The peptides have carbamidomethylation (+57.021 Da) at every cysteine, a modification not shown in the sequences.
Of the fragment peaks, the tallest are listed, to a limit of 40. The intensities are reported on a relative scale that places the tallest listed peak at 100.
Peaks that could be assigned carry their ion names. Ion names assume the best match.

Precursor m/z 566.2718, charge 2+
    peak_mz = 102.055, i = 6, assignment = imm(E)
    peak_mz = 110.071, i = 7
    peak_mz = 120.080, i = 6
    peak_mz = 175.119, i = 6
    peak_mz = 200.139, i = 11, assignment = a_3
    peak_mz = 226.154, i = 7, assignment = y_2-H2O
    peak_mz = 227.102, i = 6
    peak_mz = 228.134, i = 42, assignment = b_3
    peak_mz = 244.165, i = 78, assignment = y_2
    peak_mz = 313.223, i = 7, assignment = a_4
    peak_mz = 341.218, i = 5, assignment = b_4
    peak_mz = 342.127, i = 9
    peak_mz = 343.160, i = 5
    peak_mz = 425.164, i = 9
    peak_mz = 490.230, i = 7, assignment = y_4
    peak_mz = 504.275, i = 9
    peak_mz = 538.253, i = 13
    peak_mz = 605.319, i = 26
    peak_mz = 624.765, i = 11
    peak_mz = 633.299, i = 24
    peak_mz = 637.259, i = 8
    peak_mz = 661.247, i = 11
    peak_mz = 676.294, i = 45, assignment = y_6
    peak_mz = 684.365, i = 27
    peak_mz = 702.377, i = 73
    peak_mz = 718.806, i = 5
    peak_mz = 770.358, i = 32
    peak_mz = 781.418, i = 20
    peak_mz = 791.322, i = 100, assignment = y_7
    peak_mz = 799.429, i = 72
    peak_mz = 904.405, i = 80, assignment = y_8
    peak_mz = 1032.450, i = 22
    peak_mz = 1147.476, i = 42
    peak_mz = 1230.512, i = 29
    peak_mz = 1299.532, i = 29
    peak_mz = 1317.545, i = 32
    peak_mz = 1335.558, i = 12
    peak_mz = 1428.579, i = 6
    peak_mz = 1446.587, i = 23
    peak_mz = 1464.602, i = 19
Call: GGILDGEMDPK 0.99
Mods: none
Molecular formula: C47H78N12O18S
Monoisotopic mass: 1130.5278 Da
Mass error: +1.1 ppm
Bond coverage: 5 of 10
Observed mass: 1130.529 Da
Residues the ladder does not order: G1-I3, G6-E7, M8-D9, P10-K11

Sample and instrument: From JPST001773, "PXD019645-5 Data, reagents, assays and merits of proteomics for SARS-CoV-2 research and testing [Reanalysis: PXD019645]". Deep-scale proteomes of cell line models used in SARS-CoV-2 research (Calu-3, Caco-2, ACE2-transfected A549, Vero E6) and proteome changes upon viral infection of Vero E6 cells, reanalysed here. Protein digestion was performed with trypsin. These spectra were measured on Orbitrap Fusion Lumos.